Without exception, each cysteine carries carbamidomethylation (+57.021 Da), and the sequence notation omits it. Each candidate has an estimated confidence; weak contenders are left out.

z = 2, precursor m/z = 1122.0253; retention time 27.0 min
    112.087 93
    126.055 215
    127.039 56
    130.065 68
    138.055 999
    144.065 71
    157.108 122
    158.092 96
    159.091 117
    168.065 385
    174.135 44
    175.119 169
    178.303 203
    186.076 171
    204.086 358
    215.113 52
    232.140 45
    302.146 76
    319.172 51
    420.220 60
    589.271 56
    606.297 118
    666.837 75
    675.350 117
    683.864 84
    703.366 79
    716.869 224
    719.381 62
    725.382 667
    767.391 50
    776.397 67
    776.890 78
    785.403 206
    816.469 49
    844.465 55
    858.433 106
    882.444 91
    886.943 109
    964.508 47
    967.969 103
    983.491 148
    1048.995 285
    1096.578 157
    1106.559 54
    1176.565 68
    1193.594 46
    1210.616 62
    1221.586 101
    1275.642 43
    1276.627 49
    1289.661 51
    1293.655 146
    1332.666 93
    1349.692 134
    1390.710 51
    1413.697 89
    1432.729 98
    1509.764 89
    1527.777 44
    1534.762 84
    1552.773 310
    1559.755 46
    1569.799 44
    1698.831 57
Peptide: RN[+876.3223]ITYIWTSGR, probability 0.90
Molecular formula: C95H151N21O41
Precursor error: -0.7 ppm
Bonds covered: 10 of 10
Order not fixed by the main ion series: none
Peak assignments: {"Imm-R-NH3": 112.087, "HexNAc fragment": 138.055, "HexNAc fragment": 144.065, "y1-H2O": 157.108, "y1-NH3": 158.092, "Imm-W": 159.091, "HexNAc-2H2O": 168.065, "y1": 175.119, "HexNAc-H2O": 186.076, "HexNAc": 204.086, "y2-NH3": 215.113, "y2": 232.140, "y3-NH3": 302.146, "y3": 319.172, "y4": 420.220, "y5-NH3": 589.271, "y5": 606.297, "Y0 2+": 683.864, "y6": 719.381, "Y1 2+": 785.403, "Y1+Fuc 2+": 858.433, "y7": 882.444, "Y2 2+": 886.943, "Y3 2+": 967.969, "y8": 983.491, "Y4 2+": 1048.995, "y9": 1096.578, "y10-NH3": 1193.594, "y10": 1210.616, "Y1": 1569.799}

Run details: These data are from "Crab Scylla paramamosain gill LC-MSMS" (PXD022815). The sample was taken from Scylla paramamosain. The digest was prepared with trypsin. Acquired on Orbitrap Fusion Lumos with HCD.